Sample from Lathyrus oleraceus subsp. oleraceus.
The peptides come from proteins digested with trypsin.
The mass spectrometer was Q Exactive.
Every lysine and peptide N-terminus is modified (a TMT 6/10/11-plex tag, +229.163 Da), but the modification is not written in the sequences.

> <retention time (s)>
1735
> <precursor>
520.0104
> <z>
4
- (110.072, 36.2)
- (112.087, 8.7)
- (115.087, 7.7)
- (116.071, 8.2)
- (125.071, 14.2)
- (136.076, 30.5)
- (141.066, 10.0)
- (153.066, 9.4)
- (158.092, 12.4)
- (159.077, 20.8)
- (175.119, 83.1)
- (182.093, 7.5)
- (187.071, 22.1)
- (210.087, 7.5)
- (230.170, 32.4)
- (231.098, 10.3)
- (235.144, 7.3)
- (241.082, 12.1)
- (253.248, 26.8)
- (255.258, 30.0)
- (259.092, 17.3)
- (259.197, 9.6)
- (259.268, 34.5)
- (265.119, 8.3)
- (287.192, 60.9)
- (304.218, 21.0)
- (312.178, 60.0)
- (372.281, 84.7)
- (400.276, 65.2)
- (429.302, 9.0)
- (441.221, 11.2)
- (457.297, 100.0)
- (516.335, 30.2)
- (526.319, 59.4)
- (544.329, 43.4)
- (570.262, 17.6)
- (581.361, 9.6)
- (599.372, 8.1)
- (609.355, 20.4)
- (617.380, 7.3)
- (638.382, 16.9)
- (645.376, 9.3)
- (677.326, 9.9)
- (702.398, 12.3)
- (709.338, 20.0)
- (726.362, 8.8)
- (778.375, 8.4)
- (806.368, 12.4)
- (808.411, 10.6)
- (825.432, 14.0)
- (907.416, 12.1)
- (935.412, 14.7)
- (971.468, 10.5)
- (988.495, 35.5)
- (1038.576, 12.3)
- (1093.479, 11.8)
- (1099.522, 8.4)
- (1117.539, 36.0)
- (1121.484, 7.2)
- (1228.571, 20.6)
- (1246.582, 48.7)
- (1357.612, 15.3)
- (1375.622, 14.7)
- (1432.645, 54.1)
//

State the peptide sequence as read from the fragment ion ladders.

In neutral form, the 4+ precursor at m/z 520.0104 has a mass of 2076.012 Da.

y series, read from the C-terminus, beginning at water plus a proton (19.018):
y1 175.119: +156.101 = R
y2 312.178: +137.059 = H
y3 441.221: +129.043 = E
y4 570.262: +129.041 = E
y5 726.362: +156.100 = R
y6 825.432: +99.070 = V
y7 988.495: +163.063 = Y
y8 1117.539: +129.044 = E
y9 1246.582: +129.043 = E
y10 1375.622: +129.040 = E
y11 1432.645: +57.023 = G
From the last y ion to the intact peptide (MH+): 644.37 = a gap, left open

b series, read from the N-terminus, beginning at a proton (1.007):
b1 287.192: +286.185 = G with the terminal +229.16
b2 400.276: +113.084 = L/I
b3 457.297: +57.021 = G
b4 544.329: +87.032 = S
b5 645.376: +101.047 = T
b6 702.398: +57.022 = G

Assigned peptide GIGSTGEEEYVREEHR, theoretical mass 2076.008 Da. These steps cannot tell L from I.

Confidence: 0.99
Fragment matches: 175.119 is y1, 312.178 is y2, 441.221 is y3, 570.262 is y4, 726.362 is y5, 825.432 is y6, 988.495 is y7, 1117.539 is y8, 1246.582 is y9, 1375.622 is y10, 1432.645 is y11, 287.192 is b1, 400.276 is b2, 457.297 is b3, 544.329 is b4, 645.376 is b5, 702.398 is b6, 158.092 is y1-NH3, 709.338 is y5-NH3, 808.411 is y6-NH3, 971.468 is y7-NH3, 1099.522 is y8-H2O, 1228.571 is y9-H2O, 1357.612 is y10-H2O, 526.319 is b4-H2O, 259.197 is a1, 372.281 is a2, 429.302 is a3, 516.335 is a4, 617.380 is a5, 141.066 is int. TG-H2O, 159.077 is int. TG, 187.071 is int. GE, 231.098 is int. EE-CO, 241.082 is int. EE-H2O, 259.092 is int. EE, 110.072 is H immonium, 112.087 is R-NH3 immonium, 136.076 is Y immonium, 230.170 is cleaved tag